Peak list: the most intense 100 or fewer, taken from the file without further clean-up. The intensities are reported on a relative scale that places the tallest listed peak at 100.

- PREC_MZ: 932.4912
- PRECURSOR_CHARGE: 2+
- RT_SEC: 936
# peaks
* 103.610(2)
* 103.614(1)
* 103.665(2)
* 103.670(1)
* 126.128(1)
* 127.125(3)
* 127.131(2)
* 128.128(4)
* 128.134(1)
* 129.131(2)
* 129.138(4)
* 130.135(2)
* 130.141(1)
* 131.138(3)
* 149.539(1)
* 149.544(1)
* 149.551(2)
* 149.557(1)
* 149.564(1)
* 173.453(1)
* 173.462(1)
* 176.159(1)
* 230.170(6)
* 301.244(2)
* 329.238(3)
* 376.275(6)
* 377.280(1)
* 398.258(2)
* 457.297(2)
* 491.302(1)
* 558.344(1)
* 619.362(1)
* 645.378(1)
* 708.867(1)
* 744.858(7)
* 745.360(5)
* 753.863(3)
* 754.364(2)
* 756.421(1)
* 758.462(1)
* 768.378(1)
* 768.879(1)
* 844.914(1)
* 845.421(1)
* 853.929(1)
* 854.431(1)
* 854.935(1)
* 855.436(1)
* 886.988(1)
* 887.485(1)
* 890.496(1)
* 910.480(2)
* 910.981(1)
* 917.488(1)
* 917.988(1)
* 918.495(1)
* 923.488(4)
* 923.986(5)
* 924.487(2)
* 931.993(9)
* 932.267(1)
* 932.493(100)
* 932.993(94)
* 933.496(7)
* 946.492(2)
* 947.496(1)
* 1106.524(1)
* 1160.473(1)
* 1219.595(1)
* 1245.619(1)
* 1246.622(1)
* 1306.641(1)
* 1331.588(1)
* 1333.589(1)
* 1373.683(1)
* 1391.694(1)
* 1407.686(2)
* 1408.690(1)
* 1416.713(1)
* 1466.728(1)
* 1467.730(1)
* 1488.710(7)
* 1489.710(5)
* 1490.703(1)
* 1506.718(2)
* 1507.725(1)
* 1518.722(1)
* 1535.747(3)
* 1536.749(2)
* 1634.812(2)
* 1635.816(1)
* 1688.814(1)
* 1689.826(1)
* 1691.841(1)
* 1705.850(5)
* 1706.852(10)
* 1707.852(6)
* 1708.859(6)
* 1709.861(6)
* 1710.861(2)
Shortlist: no reliable match

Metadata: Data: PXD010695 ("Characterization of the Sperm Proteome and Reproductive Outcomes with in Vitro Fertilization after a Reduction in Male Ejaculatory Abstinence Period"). Species sampled: Homo sapiens. Sperm proteins digested with trypsin; label-free LC-MS/MS proteomics and analysis of lysine modifications (trimethyl, butyryl, propionyl, malonyl). Sample details: material: sperm from semen; clinical group: normal. Protein cleavage by trypsin. Spectra from Orbitrap Fusion, fragmentation method HCD.